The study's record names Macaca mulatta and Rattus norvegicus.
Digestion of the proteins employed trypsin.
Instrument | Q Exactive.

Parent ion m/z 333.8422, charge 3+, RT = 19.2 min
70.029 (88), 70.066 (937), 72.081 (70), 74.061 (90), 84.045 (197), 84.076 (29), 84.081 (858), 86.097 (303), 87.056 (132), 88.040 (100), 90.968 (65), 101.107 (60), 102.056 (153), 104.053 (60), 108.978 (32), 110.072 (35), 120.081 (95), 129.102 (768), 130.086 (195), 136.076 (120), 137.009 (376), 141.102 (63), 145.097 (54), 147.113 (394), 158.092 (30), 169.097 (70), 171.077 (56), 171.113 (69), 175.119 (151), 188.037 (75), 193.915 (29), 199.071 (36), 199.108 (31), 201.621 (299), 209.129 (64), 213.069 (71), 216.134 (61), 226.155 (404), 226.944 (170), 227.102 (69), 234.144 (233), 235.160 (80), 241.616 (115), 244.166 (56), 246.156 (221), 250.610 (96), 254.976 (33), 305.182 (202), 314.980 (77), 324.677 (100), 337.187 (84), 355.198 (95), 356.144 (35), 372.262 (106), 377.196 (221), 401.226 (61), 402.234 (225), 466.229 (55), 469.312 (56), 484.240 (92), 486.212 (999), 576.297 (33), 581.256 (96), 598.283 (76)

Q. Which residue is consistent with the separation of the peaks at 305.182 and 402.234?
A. Gap 97.052: proline (P), residue mass 97.053.

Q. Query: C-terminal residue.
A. Lysine (K).

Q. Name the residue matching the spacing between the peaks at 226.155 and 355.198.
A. Between the peaks lies a gap of 129.043, matching glutamate (E), for which the residue mass is 129.043.

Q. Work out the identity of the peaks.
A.
mz,ion
147.113,y1
74.061,y1^2
234.144,y2
305.182,y3
402.234,y4
201.621,y4^2
226.155,b2
355.198,b3
484.240,b4
598.283,b5
129.102,y1-H2O
130.086,y1-NH3
216.134,y2-H2O
209.129,b2-NH3
337.187,b3-H2O
169.097,b3-H2O^2
466.229,b4-H2O
581.256,b5-NH3
101.107,a1
356.144,int(PEE)
70.066,imm. P
84.045,imm. E-H2O
84.081,imm. K-NH3
87.056,imm. N
102.056,imm. E

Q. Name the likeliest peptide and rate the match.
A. KPEENPASK
How sure: secure

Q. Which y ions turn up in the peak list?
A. y1, y2, y3 and y4.

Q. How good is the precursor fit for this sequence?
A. The calculated value is m/z 333.8417, and the resulting error is +1.5 ppm.